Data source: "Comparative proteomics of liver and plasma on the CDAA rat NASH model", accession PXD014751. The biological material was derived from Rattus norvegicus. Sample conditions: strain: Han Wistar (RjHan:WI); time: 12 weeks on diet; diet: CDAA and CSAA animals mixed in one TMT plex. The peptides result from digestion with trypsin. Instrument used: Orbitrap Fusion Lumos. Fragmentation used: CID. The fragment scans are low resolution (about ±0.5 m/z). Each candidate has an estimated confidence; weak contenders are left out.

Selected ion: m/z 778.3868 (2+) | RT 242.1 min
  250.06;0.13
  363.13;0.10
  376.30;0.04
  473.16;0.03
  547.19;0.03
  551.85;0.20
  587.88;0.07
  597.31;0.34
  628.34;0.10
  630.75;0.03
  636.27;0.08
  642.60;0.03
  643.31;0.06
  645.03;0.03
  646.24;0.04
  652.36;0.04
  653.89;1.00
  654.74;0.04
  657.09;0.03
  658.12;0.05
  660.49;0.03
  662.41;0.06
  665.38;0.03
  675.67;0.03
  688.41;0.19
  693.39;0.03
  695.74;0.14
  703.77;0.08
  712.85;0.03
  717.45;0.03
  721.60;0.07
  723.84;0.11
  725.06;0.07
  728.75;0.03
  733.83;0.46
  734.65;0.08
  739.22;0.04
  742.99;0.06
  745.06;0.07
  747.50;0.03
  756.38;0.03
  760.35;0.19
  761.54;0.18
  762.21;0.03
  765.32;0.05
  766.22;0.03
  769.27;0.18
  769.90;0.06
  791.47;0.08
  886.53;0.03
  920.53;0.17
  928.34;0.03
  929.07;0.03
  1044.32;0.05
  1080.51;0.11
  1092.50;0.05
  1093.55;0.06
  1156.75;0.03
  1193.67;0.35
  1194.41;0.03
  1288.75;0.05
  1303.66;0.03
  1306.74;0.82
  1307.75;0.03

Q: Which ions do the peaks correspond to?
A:
250.06 → y2
363.13 → y3
636.27 → y5
765.32 → y6
928.34 → y7
628.34 → b4
791.47 → b5
920.53 → b6
1080.51 → b7
1193.67 → b8
1306.74 → b9
1288.75 → b9-H2O
769.27 → p-H2O^2+
766.22 → y6 isotope
1307.75 → b9 isotope

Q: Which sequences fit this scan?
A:
1. [+229.1629]-LDGLYEC[+57.0215]ILC[+57.0215]A: near certain